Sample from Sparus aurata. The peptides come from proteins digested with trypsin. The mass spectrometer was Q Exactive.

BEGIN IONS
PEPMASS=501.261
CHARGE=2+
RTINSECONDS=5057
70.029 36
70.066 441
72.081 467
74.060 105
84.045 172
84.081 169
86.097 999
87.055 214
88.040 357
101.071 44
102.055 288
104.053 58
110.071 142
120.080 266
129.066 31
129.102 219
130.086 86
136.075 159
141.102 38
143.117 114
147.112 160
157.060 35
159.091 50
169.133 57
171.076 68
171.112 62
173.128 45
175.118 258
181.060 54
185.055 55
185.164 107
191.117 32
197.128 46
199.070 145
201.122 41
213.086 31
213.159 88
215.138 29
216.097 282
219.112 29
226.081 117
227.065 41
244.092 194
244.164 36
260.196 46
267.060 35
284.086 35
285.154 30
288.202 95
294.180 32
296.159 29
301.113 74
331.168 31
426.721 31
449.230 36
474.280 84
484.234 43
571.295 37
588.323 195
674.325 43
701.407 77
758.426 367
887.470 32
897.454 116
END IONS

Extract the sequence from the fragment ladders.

Precursor m/z 501.261 at 2+ works out to 1000.507 Da neutral mass.

y series, C-terminal residue first, counted from water plus a proton (19.018):
y1 175.118: +156.100 = R
y2 288.202: +113.084 = L/I
y3 474.280: +186.078 = W
y4 588.323: +114.043 = N
y5 701.407: +113.084 = L/I
y6 758.426: +57.019 = G
y7 887.470: +129.044 = E
Remaining mass between the last y ion and MH+: 114.04 = N

b series, reading in from the N-terminus, initial value a proton (1.007):
b2 244.092: +243.085 = perhaps D + Q, or E + N, or G + W (order unknown)
b3 301.113: +57.021 = G

The sequence assigned to this spectrum is NEGLNWLR, and its computed mass is 1000.509 Da. The masses do not tell L from I, so that choice is not read from the ladders.

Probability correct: 0.99
Assigned peaks: 175.118 y1, 288.202 y2, 474.280 y3, 588.323 y4, 701.407 y5, 758.426 y6, 887.470 y7, 244.092 b2, 301.113 b3, 571.295 y4-NH3, 226.081 b2-H2O, 227.065 b2-NH3, 284.086 b3-NH3, 87.055 a1, 216.097 a2, 285.154 internal GLN, 84.045 imm. E-H2O, 86.097 imm. L/I, 102.055 imm. E, 159.091 imm. W